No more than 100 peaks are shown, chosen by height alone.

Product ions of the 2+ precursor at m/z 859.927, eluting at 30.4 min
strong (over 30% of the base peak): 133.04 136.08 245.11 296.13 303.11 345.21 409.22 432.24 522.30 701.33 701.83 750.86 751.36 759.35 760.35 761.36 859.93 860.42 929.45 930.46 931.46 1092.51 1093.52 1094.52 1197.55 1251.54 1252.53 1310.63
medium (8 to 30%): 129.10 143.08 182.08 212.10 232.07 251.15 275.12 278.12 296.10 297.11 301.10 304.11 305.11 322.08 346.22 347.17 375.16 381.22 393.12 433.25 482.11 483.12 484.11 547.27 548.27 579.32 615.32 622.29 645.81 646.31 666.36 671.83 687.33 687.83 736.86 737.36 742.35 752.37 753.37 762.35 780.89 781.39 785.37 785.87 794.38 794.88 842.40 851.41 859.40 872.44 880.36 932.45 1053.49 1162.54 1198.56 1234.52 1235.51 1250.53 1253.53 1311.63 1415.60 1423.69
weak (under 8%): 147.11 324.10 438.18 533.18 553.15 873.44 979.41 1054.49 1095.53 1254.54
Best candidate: SAHLLGSPHDGSNQVSL 99%
Mods: none
Molecular formula: C72H115N23O26
Explained intensity: 33%
Bond coverage: 9 of 16
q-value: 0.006
Precursor neutral mass: 1717.839 Da
Order taken from the database: S1-A2, P8-Q14
Fragment ions: 701.33 (b_14^2) | 860.42 (prec^2 13C) | 409.22 (b_4) | 296.13 (b_3) | 859.93 (prec^2) | 750.86 (b_15^2) | 701.83 (b_14^2 13C) | 522.30 (b_5) | 751.36 (b_15^2 13C) | 1197.55 (y_12) | 1310.63 (y_13) | 1053.49 (y_10) | 794.88 (b_16^2 13C) | 794.38 (b_16^2) | 687.33 (y_7-NH3) | 780.89 (y_15^2) | 785.37 (b_16-H2O^2) | 278.12 (b_3-H2O) | 666.36 (b_7) | 579.32 (b_6) | 742.35 (b_15-NH3^2) | 1311.63 (y_13 13C) | 785.87 (b_16-H2O^2 13C) | 1198.56 (y_12 13C) | 381.22 (a_4) | 781.39 (y_15^2 13C) | 851.41 (prec-NH3^2) | 1054.49 (y_10 13C)

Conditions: Venom (10 µg) reduced, alkylated, digested with trypsin/Glu-C/chymotrypsin at high and low ratios (MELD), pooled; nanoLC (HSS T3 C18) on Q Exactive Plus, positive mode, Top12 DDA. Sample conditions: organism: Tityus metuendus; material: crude soluble venom; extract: multi-enzymatic limited digestion (trypsin, Glu-C, chymotrypsin); method: nanoLC-MS/MS, Q Exactive Plus, positive mode, DDA Top12. The spectra were recorded with HCD fragmentation.